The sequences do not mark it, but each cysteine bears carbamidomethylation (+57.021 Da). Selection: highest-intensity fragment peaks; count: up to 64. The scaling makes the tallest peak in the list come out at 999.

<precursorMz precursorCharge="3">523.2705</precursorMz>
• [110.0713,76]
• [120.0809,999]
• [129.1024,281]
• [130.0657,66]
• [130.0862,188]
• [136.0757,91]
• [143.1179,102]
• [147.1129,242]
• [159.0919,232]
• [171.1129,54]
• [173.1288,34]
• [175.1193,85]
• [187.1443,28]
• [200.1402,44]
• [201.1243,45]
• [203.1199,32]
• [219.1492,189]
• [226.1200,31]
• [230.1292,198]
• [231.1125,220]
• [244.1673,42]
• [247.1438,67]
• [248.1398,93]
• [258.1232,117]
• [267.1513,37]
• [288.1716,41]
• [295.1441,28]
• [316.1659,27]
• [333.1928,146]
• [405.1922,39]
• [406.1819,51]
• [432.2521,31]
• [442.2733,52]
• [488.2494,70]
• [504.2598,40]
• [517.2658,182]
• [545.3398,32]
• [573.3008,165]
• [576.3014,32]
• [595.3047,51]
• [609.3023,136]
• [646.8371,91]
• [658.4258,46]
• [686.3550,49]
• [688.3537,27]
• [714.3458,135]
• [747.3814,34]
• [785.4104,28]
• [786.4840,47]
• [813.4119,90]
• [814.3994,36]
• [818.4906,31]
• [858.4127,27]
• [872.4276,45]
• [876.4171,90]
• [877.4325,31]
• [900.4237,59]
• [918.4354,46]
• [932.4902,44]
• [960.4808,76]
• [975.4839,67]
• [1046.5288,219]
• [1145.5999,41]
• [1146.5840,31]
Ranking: {"QFFVAVEREEWK": "secure"}
Calculated monoisotopic mass: 1566.7831 Da
Error: +4.2 ppm
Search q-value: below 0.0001
Observed mass: 1566.790 Da
Fragment ions: 120.0809 -> imm(F), 129.1024 -> y1-H2O, 130.0862 -> y1-NH3, 143.1179 -> internal VA-CO, 147.1129 -> y1, 159.0919 -> imm(W), 171.1129 -> internal VA, 219.1492 -> internal FV-CO, 247.1438 -> internal FV, 248.1398 -> a2, 258.1232 -> b2-H2O, 267.1513 -> internal FF-CO, 295.1441 -> internal FF, 316.1659 -> y2-NH3, 333.1928 -> y2, 405.1922 -> b3-H2O, 406.1819 -> b3-NH3, 488.2494 -> y7++, 504.2598 -> b4-H2O, 517.2658 -> parent-H2O+++, 573.3008 -> y9++, 609.3023 -> b10-H2O++, 646.8371 -> y10++, 747.3814 -> y5, 858.4127 -> y6-H2O, 876.4171 -> y6, 975.4839 -> y7, 1046.5288 -> y8, 1145.5999 -> y9

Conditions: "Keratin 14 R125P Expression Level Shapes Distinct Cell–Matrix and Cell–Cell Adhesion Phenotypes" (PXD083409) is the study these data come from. The biological material was derived from Homo sapiens. Cleavage enzyme: trypsin. Instrument | Q Exactive HF.